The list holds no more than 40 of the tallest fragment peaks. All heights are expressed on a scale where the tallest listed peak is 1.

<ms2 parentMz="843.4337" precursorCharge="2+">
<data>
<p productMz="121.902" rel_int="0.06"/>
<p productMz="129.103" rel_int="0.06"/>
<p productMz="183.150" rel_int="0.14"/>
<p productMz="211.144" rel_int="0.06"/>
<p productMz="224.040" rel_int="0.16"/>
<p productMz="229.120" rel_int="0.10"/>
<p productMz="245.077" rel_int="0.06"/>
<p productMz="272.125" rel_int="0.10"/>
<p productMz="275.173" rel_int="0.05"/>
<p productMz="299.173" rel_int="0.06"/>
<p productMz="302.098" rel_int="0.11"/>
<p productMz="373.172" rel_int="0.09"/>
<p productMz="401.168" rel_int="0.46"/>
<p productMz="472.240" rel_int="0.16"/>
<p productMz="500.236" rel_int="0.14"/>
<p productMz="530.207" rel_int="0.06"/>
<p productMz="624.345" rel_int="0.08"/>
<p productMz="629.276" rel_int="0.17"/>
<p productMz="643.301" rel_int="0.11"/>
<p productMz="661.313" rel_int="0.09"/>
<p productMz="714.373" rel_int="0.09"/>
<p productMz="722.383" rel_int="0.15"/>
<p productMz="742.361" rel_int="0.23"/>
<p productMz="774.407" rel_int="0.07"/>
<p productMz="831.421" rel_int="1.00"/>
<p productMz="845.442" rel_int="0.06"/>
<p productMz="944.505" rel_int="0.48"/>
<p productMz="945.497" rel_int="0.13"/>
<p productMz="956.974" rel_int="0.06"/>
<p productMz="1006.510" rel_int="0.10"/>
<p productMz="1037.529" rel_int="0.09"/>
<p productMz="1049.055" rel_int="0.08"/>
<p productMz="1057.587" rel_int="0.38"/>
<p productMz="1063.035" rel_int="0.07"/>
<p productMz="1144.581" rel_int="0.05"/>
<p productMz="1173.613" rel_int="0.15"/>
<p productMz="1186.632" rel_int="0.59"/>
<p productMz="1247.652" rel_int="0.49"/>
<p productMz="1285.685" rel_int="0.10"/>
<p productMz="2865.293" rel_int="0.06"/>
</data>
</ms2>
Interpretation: no reliable match
Precursor neutral mass: 1684.853 Da

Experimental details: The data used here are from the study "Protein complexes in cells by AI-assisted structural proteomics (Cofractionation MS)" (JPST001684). The specimen is from Bacillus subtilis subsp. subtilis str. 168. Conditions of this sample: strain: 168. Digestion enzyme: trypsin. Analysis was carried out on Q Exactive.